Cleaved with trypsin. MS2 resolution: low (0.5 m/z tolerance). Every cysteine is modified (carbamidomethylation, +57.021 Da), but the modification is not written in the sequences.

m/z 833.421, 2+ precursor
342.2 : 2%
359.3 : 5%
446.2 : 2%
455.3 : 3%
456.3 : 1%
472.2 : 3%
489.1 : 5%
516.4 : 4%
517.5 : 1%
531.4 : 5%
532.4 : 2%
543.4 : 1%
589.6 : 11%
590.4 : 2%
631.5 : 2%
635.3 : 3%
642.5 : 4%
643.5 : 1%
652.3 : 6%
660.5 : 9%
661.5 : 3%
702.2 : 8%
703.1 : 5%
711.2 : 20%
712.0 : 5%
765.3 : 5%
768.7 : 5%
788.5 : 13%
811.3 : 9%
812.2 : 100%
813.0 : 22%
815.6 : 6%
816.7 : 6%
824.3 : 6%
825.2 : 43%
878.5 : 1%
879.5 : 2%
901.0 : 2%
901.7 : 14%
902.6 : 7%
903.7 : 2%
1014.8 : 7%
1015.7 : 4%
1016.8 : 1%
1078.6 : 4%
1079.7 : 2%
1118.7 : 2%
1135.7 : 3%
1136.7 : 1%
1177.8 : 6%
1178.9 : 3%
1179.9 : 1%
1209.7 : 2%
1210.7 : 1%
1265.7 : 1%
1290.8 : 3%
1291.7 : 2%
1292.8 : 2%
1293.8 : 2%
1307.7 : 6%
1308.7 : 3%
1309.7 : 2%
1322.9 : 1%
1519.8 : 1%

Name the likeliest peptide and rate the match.
1. [Carbamyl]-SDQDYILKEGDLVK (0.85)
2. none of these (0.15)

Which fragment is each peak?
711.2 y_12 2+ or b_12 2+; 901.7 y_8; 788.5 y_7; 589.6 y_10 2+; 660.5 y_6; 902.6 y_8 13C; 1014.8 y_9; 652.3 b_5; 1307.7 b_11; 1177.8 y_10; 768.7 y_13 2+; 489.1 b_4; 531.4 y_5; 359.3 y_3; 765.3 b_6; 1015.7 y_9 13C; 642.5 y_6-H2O; 1308.7 b_11 13C; 635.3 b_5-NH3; 1178.9 y_10 13C; 661.5 y_6 13C; 1290.8 b_11-NH3; 1135.7 b_9; 472.2 b_4-NH3; 1292.8 y_11; 1291.7 b_11-NH3 13C; 342.2 y_3-NH3; 1293.8 y_11 13C; 532.4 y_5 13C; 1519.8 b_13; 1136.7 b_9 13C

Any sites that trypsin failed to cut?
1 skipped, after K8.

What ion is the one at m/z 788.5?
The ion y_7 gives the peak at m/z 788.5; it corresponds to the last 7 residues (KEGDLVK), charge 1+.

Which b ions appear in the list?
b4, b5, b6, b9, b11 and b13.